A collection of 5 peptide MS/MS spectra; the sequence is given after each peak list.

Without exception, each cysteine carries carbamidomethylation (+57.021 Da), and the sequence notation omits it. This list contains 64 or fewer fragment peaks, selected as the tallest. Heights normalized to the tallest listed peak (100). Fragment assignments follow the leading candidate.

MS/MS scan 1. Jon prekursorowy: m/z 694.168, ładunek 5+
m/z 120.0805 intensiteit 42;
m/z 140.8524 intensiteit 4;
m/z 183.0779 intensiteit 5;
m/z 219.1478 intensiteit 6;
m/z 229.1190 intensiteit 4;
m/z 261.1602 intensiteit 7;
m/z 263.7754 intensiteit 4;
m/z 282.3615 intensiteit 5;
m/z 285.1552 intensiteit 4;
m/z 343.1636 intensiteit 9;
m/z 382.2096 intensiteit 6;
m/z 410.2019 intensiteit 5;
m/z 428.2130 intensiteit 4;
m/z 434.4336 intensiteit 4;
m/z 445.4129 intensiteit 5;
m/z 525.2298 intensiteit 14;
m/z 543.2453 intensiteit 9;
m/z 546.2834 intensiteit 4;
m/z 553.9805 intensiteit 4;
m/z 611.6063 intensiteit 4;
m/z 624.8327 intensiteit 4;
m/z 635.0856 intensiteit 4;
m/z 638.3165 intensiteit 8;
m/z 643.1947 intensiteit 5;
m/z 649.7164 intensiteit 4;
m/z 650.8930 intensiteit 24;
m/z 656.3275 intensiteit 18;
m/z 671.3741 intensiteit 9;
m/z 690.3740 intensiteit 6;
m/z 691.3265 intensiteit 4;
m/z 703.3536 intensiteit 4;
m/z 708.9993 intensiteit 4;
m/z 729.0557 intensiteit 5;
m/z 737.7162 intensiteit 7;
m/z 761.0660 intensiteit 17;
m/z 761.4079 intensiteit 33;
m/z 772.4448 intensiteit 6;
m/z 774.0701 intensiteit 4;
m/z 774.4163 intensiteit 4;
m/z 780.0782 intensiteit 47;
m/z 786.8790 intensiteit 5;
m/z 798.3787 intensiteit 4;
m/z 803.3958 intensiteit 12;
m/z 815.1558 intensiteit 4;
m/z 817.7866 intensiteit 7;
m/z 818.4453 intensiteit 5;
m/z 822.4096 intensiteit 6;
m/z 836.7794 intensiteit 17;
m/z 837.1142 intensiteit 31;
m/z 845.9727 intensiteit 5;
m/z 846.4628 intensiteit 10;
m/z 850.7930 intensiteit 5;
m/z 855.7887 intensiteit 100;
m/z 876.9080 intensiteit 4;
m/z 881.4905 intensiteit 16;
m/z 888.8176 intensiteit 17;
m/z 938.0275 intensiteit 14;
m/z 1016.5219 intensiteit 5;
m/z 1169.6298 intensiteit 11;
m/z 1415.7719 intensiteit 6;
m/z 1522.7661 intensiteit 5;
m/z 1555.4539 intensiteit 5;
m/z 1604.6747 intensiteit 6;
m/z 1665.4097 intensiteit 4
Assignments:
- y25+++, 855.79
- y22+++, 780.08
- immonium F, 120.08
- y24+++ M+1, 837.11
- y12++, 650.89
- b7, 656.33
- y21+++, 761.07
- y24+++, 836.78
- y26+++, 888.82
- y16++, 881.49
- y17++, 938.03
- b6-H2O, 525.23
- b8, 803.40
- y22++, 1169.63
- b6, 543.25
- y18+++, 671.37
- int GGID, 343.16
- b7-H2O, 638.32
- y23+++, 817.79
- int LF, 261.16
- y14++, 772.44
- y19+++, 690.37
- b5-H2O, 410.20
- y15++, 845.97
- b11, 1016.52
- b2-H2O, 183.08
- int GGIG, 285.16
- b5, 428.21
- int ID, 229.12
Likeliest peptide: EAGGIDLFVGGIGPDGHIAFNEPGSSLVSRTRLK (probable)
Matched intensity: 70%; Stretches of unproven order: E1-I5, P14-D15, N21-E22, P23-K34

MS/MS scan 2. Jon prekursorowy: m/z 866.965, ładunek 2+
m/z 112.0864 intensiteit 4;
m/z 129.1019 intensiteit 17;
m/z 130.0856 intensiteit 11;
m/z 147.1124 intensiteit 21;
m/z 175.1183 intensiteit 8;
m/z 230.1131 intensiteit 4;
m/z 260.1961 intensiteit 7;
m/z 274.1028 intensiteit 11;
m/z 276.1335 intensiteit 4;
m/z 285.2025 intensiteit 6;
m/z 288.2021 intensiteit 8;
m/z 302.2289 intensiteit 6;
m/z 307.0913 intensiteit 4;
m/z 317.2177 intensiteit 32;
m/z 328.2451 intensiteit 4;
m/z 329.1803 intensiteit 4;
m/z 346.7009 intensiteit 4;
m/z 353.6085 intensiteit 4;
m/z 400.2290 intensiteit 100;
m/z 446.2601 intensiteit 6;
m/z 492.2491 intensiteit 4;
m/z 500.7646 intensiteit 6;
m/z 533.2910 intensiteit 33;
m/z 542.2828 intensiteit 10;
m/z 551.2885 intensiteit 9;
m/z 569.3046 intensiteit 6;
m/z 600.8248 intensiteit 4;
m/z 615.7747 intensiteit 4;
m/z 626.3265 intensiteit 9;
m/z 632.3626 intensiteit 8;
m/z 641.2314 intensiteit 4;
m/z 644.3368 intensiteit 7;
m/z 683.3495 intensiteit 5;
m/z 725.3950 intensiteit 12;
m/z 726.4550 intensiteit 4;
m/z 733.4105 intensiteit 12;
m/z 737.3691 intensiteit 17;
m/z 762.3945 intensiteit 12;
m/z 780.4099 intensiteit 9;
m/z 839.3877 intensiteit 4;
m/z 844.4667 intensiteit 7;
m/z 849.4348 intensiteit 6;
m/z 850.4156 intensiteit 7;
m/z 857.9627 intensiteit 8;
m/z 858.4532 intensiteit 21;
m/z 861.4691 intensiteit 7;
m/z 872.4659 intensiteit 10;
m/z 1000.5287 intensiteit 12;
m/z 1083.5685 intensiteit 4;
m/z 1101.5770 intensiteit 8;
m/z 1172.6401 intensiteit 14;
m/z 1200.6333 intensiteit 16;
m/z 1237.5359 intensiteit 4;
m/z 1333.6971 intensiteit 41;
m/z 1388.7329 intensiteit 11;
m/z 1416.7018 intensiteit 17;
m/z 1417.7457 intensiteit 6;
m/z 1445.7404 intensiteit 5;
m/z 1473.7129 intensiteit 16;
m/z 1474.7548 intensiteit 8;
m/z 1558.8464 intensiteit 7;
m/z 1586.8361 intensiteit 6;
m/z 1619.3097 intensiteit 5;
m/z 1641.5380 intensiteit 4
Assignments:
- b3, 400.23
- y12, 1333.70
- y5, 533.29
- y3, 317.22
- y1, 147.11
- precursor-NH3++, 858.45
- y1-H2O, 129.10
- b13++, 737.37
- b12, 1416.70
- b10, 1200.63
- b13, 1473.71
- a10, 1172.64
- b8, 1000.53
- b6, 725.40
- y7, 733.41
- y1-NH3, 130.09
- int SEG, 274.10
- b9-H2O++, 542.28
- b7, 872.47
- b9++, 551.29
- y14-NH3++, 780.41
- b5, 626.33
- b9, 1101.58
- y6, 632.36
- precursor-H2O++, 857.96
- y8, 861.47
- a7, 844.47
- y2, 260.20
- b11++, 644.34
- y4, 446.26
- b8++, 500.76
- b2, 285.20
- b14, 1586.84
- a13, 1445.74
- int FQ, 276.13
- b9-H2O, 1083.57
- b10++, 600.82
- b8-NH3++, 492.25
- int QT, 230.11
- int QTV, 329.18
- immonium R-NH3, 112.09
Likeliest peptide: RKDPEVFQTVSEGLK (secure)
Matched intensity: 81%; Stretches of unproven order: R1-K2, P4-E5

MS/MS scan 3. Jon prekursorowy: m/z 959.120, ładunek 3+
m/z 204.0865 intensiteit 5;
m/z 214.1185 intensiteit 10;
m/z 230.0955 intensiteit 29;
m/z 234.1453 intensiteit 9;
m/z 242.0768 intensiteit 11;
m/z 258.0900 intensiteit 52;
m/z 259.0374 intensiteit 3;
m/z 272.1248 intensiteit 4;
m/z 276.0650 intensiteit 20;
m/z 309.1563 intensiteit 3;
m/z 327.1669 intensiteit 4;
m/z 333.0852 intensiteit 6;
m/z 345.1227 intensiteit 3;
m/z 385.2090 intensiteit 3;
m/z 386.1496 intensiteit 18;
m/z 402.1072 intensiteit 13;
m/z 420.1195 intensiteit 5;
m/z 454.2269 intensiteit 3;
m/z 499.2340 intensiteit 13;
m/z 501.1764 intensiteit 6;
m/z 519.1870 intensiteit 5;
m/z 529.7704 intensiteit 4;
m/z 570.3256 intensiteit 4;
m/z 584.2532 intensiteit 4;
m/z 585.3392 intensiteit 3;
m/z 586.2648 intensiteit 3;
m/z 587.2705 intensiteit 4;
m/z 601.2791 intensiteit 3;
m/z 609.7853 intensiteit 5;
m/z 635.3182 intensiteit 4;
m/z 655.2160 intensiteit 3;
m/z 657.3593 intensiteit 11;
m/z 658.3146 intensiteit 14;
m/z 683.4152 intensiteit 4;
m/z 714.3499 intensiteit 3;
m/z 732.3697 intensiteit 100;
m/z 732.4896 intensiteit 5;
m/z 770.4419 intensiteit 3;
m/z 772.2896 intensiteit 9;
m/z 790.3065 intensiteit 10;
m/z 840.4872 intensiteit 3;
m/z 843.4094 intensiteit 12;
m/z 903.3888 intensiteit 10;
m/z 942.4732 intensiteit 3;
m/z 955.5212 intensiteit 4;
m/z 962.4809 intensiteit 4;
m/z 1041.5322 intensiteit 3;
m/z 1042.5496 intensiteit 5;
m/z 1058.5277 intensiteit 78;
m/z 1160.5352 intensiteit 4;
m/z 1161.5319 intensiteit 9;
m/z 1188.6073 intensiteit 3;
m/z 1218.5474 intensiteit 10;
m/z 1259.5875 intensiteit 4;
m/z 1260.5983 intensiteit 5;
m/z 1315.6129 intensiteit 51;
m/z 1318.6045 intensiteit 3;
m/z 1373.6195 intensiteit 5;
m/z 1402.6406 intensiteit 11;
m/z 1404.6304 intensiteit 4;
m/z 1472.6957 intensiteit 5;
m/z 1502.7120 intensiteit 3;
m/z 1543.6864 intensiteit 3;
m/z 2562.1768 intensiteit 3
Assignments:
- y6, 732.37
- y9, 1058.53
- int PC, 258.09
- y11, 1315.61
- int PC-CO, 230.10
- b2, 276.07
- int QPC, 386.15
- y11++, 658.31
- b4-H2O, 402.11
- int PCQL, 499.23
- y7-NH3, 843.41
- y12, 1402.64
- b8, 790.31
- int VN, 214.12
- b9, 903.39
- y10, 1218.55
- b8-H2O, 772.29
- b11 M+1, 1161.53
- y2, 234.15
- b5-H2O, 501.18
- b3, 333.09
- b4, 420.12
- b12 M+1, 1260.60
- y10++, 609.79
- b13, 1373.62
- b5, 519.19
- b14, 1472.70
- y9++, 529.77
- int PCPTQ, 584.25
- b12, 1259.59
- b11, 1160.54
- y5, 635.32
- int VDG, 272.12
- int PCQLS M+1, 587.27
- int PTQ, 327.17
- int PCQLS, 586.26
- y6-H2O, 714.35
- y10-NH3++, 601.28
- y5-H2O++, 309.16
- int DGVI, 385.21
- int SPC, 345.12
Likeliest peptide: DCGSVDGVIKEVNVSPCPTQPCQLSK via the M+1 peak (probable)
Matched intensity: 85%; Stretches of unproven order: D1-C2, D6-V8, K10-E11, P18-Q20, C22-L24, S25-K26

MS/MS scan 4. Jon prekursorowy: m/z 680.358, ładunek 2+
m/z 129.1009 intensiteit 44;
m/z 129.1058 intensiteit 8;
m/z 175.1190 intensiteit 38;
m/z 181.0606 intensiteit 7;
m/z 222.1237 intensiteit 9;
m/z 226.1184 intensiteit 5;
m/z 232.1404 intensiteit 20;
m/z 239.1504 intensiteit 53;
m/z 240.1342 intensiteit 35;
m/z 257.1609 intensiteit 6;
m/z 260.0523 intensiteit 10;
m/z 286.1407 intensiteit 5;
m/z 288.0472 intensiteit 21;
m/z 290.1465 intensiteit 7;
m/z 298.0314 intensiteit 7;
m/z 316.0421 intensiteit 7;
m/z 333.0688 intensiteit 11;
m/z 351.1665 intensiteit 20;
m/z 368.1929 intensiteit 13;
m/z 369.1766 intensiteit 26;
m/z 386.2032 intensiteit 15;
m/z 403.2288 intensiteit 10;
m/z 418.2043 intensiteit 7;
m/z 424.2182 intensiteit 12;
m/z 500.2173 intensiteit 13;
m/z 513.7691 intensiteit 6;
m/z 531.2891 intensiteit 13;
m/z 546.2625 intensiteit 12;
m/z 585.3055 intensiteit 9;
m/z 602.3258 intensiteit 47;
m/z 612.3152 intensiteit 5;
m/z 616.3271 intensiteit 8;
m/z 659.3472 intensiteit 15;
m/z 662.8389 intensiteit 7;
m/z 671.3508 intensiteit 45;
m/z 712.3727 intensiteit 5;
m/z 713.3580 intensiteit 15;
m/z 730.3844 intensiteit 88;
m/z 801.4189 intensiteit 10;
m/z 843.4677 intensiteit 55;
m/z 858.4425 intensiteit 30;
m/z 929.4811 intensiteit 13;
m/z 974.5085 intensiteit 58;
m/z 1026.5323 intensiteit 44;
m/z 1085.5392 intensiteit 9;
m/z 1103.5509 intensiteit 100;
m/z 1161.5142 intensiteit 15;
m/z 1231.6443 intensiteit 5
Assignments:
- y9, 1103.55
- y6, 730.38
- y8, 974.51
- y7, 843.47
- b2-H2O, 239.15
- y5, 602.33
- precursor-H2O++, 671.35
- y1, 175.12
- b2-NH3, 240.13
- b3-NH3, 369.18
- b3, 386.20
- y6-NH3, 713.36
- y4, 531.29
- b3-H2O, 368.19
- b4-NH3, 500.22
- y3, 403.23
- y9-H2O, 1085.54
- y10++, 616.33
- y2, 290.15
- b2, 257.16
- y10, 1231.64
- y6-H2O, 712.37
- b5-H2O, 612.32
Likeliest peptide: QKEMLQAQLDR (secure)
Matched intensity: 65%; Stretches of unproven order: none

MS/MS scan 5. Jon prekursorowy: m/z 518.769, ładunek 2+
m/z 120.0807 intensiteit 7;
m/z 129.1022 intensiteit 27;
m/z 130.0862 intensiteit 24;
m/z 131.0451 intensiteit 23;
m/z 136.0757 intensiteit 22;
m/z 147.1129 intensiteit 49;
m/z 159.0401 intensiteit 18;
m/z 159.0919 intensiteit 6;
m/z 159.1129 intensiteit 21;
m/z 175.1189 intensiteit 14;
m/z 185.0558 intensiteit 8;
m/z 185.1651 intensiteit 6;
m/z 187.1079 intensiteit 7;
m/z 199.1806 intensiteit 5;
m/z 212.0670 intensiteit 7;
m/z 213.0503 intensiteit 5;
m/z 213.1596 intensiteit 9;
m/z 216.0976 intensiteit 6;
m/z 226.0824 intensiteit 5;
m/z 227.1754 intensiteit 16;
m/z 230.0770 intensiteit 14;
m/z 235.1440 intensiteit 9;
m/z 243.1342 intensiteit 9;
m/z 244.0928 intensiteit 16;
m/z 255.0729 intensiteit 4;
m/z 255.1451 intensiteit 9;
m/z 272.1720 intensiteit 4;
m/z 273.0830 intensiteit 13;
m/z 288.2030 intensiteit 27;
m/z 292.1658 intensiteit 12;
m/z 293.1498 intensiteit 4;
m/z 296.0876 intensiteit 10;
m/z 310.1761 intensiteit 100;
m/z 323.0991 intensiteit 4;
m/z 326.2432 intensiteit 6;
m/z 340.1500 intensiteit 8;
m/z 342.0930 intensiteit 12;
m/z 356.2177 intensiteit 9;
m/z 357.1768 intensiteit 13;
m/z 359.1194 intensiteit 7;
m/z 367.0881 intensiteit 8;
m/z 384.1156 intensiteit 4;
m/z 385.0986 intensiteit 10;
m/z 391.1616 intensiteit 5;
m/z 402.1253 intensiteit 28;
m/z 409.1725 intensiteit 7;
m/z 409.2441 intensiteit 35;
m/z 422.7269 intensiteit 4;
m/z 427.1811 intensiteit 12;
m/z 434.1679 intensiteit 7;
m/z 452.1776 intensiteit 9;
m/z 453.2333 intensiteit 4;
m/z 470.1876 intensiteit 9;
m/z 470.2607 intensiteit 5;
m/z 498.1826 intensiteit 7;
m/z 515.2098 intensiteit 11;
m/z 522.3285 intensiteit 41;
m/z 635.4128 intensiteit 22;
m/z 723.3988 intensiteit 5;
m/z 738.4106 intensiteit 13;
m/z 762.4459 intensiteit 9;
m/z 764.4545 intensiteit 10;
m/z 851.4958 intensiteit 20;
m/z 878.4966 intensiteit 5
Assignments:
- y2, 310.18
- y1, 147.11
- y4, 522.33
- y3, 409.24
- b3, 402.13
- y1-H2O, 129.10
- y1-NH3, 130.09
- a1, 131.05
- immonium Y, 136.08
- y5, 635.41
- b1, 159.04
- int LL, 227.18
- int NE, 244.09
- int NEL, 357.18
- b2, 273.08
- y2-H2O, 292.17
- b4, 515.21
- y6, 764.45
- b3-NH3, 385.10
- int LV, 213.16
- int ELL, 356.22
- int EL, 243.13
- b4-NH3, 498.18
- int LLV, 326.24
- int NE-CO, 216.10
- int LV-CO, 185.17
- int NELL, 470.26
- y7, 878.50
- int LL-CO, 199.18
- int NE-H2O, 226.08
- y2-NH3, 293.15
- b2-H2O, 255.07
- b3-H2O, 384.12
Likeliest peptide: (+43.01)-DNELLVYK (secure)
Matched intensity: 66%; Stretches of unproven order: none

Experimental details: The sample was prepared from Homo sapiens. Proteins were digested with trypsin. Precursor fragmentation: HCD.